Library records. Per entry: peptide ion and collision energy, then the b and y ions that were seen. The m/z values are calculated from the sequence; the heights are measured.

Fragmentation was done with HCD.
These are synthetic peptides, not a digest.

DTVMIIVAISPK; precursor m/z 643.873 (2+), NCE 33
ion at 147.113, 19 "y1"
ion at 217.082, 31 "b2"
ion at 244.166, 43 "y2"
ion at 316.150, 63 "b3"
ion at 331.198, 68 "y3"
ion at 444.282, 16 "y4"
ion at 447.191, 32 "b4"
ion at 515.319, 33 "y5"
ion at 560.275, 17 "b5"
ion at 614.387, 52 "y6"
ion at 673.359, 5 "b6"
ion at 727.471, 100 "y7"
ion at 772.427, 2 "b7"
ion at 840.555, 74 "y8"
ion at 971.596, 82 "y9"
ion at 1070.664, 15 "y10"

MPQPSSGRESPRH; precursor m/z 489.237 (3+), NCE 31
ion at 156.077, 2 "y1"
ion at 229.101, 2 "b2"
ion at 357.159, 6 "b3"
ion at 463.234, 2 "y8^2"
ion at 496.263, 1 "y4"
ion at 506.750, 5 "y9^2"
ion at 555.276, 100 "y10^2"
ion at 619.305, 24 "y11^2"
ion at 667.832, 45 "y12^2"

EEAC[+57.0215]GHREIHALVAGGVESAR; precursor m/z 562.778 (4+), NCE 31
ion at 175.119, 13 "y1"
ion at 246.156, 6 "y2"
ion at 259.092, 4 "b2"
ion at 281.153, 4 "y5^2"
ion at 309.664, 1 "y6^2"
ion at 333.188, 39 "y3"
ion at 407.181, 2 "b10^3"
ion at 430.860, 4 "b11^3"
ion at 462.231, 100 "y4"
ion at 468.554, 3 "b12^3"
ion at 501.577, 1 "b13^3"
ion at 525.256, 2 "b14^3"
ion at 541.738, 2 "b9^2"
ion at 544.263, 3 "b15^3"
ion at 561.299, 10 "y5"
ion at 610.267, 27 "b10^2"
ion at 618.321, 19 "y6"
ion at 645.786, 58 "b11^2"
ion at 664.006, 3 "y19^3"
ion at 675.342, 65 "y7"
ion at 702.328, 41 "b12^2"
ion at 746.379, 50 "y8"
ion at 751.862, 15 "b13^2"
ion at 787.381, 6 "b14^2"
ion at 815.891, 5 "b15^2"
ion at 844.402, 17 "b16^2"
ion at 845.448, 20 "y9"
ion at 893.936, 2 "b17^2"
ion at 958.532, 2 "y10"
ion at 969.384, 1 "b8"
ion at 1029.569, 1 "y11"
ion at 1082.468, 4 "b9"
ion at 1219.527, 1 "b10"

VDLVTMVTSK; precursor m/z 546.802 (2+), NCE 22
ion at 147.113, 3 "y1"
ion at 215.103, 37 "b2"
ion at 234.145, 4 "y2"
ion at 328.187, 48 "b3"
ion at 335.193, 9 "y3"
ion at 427.255, 21 "b4"
ion at 434.261, 6 "y4"
ion at 439.754, 15 "y8^2"
ion at 497.268, 3 "y9^2"
ion at 528.303, 5 "b5"
ion at 565.301, 14 "y5"
ion at 659.343, 2 "b6"
ion at 666.349, 100 "y6"
ion at 758.412, 3 "b7"
ion at 765.417, 51 "y7"
ion at 878.502, 46 "y8"
ion at 993.529, 21 "y9"

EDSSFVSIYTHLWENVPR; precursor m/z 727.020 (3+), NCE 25
ion at 245.077, 5 "b2"
ion at 272.172, 3 "y2"
ion at 332.109, 2 "b3"
ion at 419.141, 1 "b4"
ion at 485.283, 2 "y4"
ion at 525.778, 5 "y8^2"
ion at 566.209, 2 "b5"
ion at 576.301, 6 "y9^2"
ion at 614.326, 4 "y5"
ion at 657.833, 21 "y10^2"
ion at 714.375, 12 "y11^2"
ion at 757.891, 100 "y12^2"
ion at 800.405, 7 "y6"
ion at 807.425, 65 "y13^2"
ion at 880.960, 29 "y14^2"
ion at 913.489, 4 "y7"
ion at 924.476, 13 "y15^2"
ion at 967.992, 25 "y16^2"
ion at 1025.505, 22 "y17^2"
ion at 1050.548, 3 "y8"
ion at 1151.596, 2 "y9"
ion at 1314.659, 1 "y10"

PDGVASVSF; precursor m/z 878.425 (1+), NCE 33
ion at 166.086, 2 "y1"
ion at 213.087, 33 "b2"
ion at 253.118, 17 "y2"
ion at 270.108, 100 "b3"
ion at 352.187, 2 "y3"
ion at 369.177, 95 "b4"
ion at 439.219, 1 "y4"
ion at 440.214, 59 "b5"
ion at 510.256, 4 "y5"
ion at 527.246, 47 "b6"
ion at 626.314, 9 "b7"
ion at 713.346, 4 "b8"

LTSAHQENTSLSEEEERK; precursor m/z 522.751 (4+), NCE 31
ion at 147.113, 32 "y1"
ion at 215.139, 32 "b2"
ion at 281.153, 8 "y4^2"
ion at 410.196, 9 "y6^2"
ion at 432.257, 20 "y3"
ion at 453.712, 36 "y7^2"
ion at 510.254, 32 "y8^2"
ion at 553.770, 17 "y9^2"
ion at 561.299, 25 "y4"
ion at 572.599, 41 "y14^3"
ion at 596.278, 16 "y15^3"
ion at 604.294, 16 "y10^2"
ion at 625.289, 57 "y16^3"
ion at 658.971, 62 "y17^3"
ion at 661.315, 12 "y11^2"
ion at 690.342, 36 "y5"
ion at 725.836, 20 "y12^2"
ion at 789.866, 12 "y13^2"
ion at 819.384, 37 "y6"
ion at 858.395, 21 "y14^2"
ion at 906.416, 100 "y7"
ion at 1019.500, 21 "y8"
ion at 1106.532, 8 "y9"

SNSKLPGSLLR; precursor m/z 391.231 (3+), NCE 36
ion at 175.119, 65 "y1"
ion at 202.082, 11 "b2"
ion at 288.203, 28 "y2"
ion at 289.114, 4 "b3"
ion at 321.700, 10 "y6^2"
ion at 401.287, 16 "y3"
ion at 488.319, 24 "y4"
ion at 530.293, 8 "b5"
ion at 545.341, 58 "y5"
ion at 642.393, 100 "y6"
ion at 684.367, 4 "b7"
ion at 755.477, 16 "y7"

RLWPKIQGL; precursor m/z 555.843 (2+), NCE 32
ion at 132.102, 25 "y1"
ion at 189.123, 9 "y2"
ion at 270.192, 14 "b2"
ion at 277.166, 5 "b4^2"
ion at 317.182, 25 "y3"
ion at 341.213, 8 "b5^2"
ion at 397.755, 21 "b6^2"
ion at 430.266, 5 "y4"
ion at 456.272, 100 "b3"
ion at 461.785, 29 "b7^2"
ion at 490.295, 11 "b8^2"
ion at 553.325, 16 "b4"
ion at 655.414, 22 "y6"
ion at 681.419, 83 "b5"
ion at 794.504, 66 "b6"
ion at 922.562, 6 "b7"

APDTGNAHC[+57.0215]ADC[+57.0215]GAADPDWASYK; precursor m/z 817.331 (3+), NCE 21
ion at 169.097, 10 "b2"
ion at 284.124, 10 "b3"
ion at 385.172, 7 "b4"
ion at 397.208, 7 "y3"
ion at 433.706, 10 "y7^2"
ion at 462.685, 3 "b9^2"
ion at 468.245, 7 "y4"
ion at 491.219, 3 "y8^2"
ion at 498.204, 7 "b10^2"
ion at 555.717, 17 "b11^2"
ion at 635.732, 20 "b12^2"
ion at 654.325, 10 "y5"
ion at 664.243, 20 "b13^2"
ion at 670.782, 10 "y12^2"
ion at 699.762, 63 "b14^2"
ion at 735.280, 40 "b15^2"
ion at 764.332, 7 "b8"
ion at 792.794, 100 "b16^2"
ion at 843.830, 7 "y15^2"
ion at 866.404, 73 "y7"
ion at 898.834, 7 "b18^2"
ion at 912.359, 3 "y16^2"
ion at 981.431, 37 "y8"
ion at 1033.410, 10 "y19^2"
ion at 1052.468, 40 "y9"
ion at 1083.934, 10 "y20^2"
ion at 1110.427, 7 "b11"
ion at 1123.505, 7 "y10"
ion at 1141.447, 17 "y21^2"
ion at 1180.527, 13 "y11"
ion at 1340.558, 3 "y12"

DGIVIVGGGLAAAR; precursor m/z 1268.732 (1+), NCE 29
ion at 175.119, 14 "y1"
ion at 385.208, 6 "b4"
ion at 498.292, 5 "b5"
ion at 597.361, 4 "b6"
ion at 672.379, 2 "y8"
ion at 768.425, 3 "b9"
ion at 881.509, 3 "b10"
ion at 884.531, 2 "y10"
ion at 952.546, 3 "b11"
ion at 1153.705, 100 "y13"

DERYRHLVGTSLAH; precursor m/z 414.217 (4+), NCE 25
ion at 156.077, 54 "y1"
ion at 170.603, 2 "y3^2"
ion at 214.119, 9 "y4^2"
ion at 227.114, 31 "y2"
ion at 264.642, 7 "y5^2"
ion at 286.472, 5 "b6^3"
ion at 293.153, 1 "y6^2"
ion at 324.167, 10 "b7^3"
ion at 340.198, 21 "y3"
ion at 357.189, 14 "b8^3"
ion at 360.675, 3 "b5^2"
ion at 376.197, 11 "b9^3"
ion at 409.879, 5 "b10^3"
ion at 427.230, 46 "y4"
ion at 429.204, 81 "b6^2"
ion at 485.746, 100 "b7^2"
ion at 528.278, 6 "y5"
ion at 535.281, 24 "b8^2"
ion at 563.791, 36 "b9^2"
ion at 585.299, 30 "y6"
ion at 614.315, 8 "b10^2"
ion at 657.831, 6 "b11^2"
ion at 714.373, 3 "b12^2"
ion at 720.342, 1 "b5"